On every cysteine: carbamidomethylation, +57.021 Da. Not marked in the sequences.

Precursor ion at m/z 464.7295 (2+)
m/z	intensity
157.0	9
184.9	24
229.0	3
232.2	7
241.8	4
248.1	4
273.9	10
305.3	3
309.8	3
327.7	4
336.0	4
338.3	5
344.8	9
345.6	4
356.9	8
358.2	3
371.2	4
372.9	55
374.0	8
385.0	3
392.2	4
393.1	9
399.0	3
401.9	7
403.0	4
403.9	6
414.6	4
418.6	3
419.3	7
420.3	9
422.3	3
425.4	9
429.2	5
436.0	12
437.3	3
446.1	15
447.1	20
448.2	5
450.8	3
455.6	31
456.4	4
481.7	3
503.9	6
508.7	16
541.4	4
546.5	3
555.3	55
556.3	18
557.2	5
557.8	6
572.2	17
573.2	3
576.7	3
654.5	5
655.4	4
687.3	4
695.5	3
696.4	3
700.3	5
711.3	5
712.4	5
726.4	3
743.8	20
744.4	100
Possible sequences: {"ALGDFSYR": "99%"}
Molecular formula: C42H61N11O13
Calculated monoisotopic mass: 927.4450 Da
Mass error: -0.6 ppm
Bonds covered: 3 of 7
Protein: SH3 domain-containing protein (C8U37_108130, A0A2T5IL58)
Neutral mass: 927.444 Da
Fragment annotation:
157.0,a2 or y1-H2O
184.9,b2
356.9,b4
372.9,y6++
420.3,y7-H2O++
455.6,precursor-H2O++
572.2,y4
687.3,y5
744.4,y6

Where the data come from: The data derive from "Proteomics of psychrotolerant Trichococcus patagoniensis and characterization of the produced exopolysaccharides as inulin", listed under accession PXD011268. The sample material stems from Trichococcus patagoniensis. Recorded for this sample: strain: DSM 18806T; material: cells; treatment: growth at 30 °C; extract: French press lysate, in-gel tryptic digest; fraction: gel slice a. Digestion of the proteins employed trypsin. Peptides were fragmented with CID and the spectra were recorded on LTQ Orbitrap. MS2 resolution: low (0.5 m/z tolerance).